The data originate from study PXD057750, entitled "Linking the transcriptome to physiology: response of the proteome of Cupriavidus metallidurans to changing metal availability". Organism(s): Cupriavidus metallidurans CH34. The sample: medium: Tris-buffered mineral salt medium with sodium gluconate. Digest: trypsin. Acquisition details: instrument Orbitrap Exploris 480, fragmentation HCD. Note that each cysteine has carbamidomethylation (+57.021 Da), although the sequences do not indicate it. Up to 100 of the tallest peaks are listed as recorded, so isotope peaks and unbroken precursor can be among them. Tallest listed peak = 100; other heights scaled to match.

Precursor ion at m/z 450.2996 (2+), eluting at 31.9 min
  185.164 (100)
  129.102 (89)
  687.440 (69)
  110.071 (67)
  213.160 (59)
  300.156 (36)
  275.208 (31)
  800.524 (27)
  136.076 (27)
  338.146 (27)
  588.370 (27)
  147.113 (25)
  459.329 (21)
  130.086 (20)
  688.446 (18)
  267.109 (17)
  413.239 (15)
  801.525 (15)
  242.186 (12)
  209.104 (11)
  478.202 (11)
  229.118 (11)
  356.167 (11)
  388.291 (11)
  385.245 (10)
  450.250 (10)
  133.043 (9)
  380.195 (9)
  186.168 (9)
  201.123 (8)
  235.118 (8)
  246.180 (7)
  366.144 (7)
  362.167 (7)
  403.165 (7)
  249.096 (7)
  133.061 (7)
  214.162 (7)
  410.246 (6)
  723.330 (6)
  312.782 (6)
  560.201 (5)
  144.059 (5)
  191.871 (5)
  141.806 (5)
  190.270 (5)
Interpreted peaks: 185.164: a2+; 129.102: y1-H2O+; 687.440: y6+; 213.160: b2+; 300.156: int. VEA; 275.208: y2+; 800.524: y7+; 588.370: y5+; 147.113: y1+; 459.329: y4+; 130.086: y1-NH3+; 688.446: y6+ M+1; 413.239: int. LVEA; 801.525: y7+ M+1; 242.186: int. IK; 229.118: int. VE; 388.291: y3+; 186.168: a2+ M+1; 201.123: int. VE-CO; 214.162: b2+ M+1
Best candidate: VLVEAIKK
Est. probability: 0.99
Modified residues: none; Mass error: -0.6 ppm; Explained intensity: 67%; Taxon: Cupriavidus metallidurans; Measured neutral mass: 898.585 Da; Residues whose order the peaks leave open: none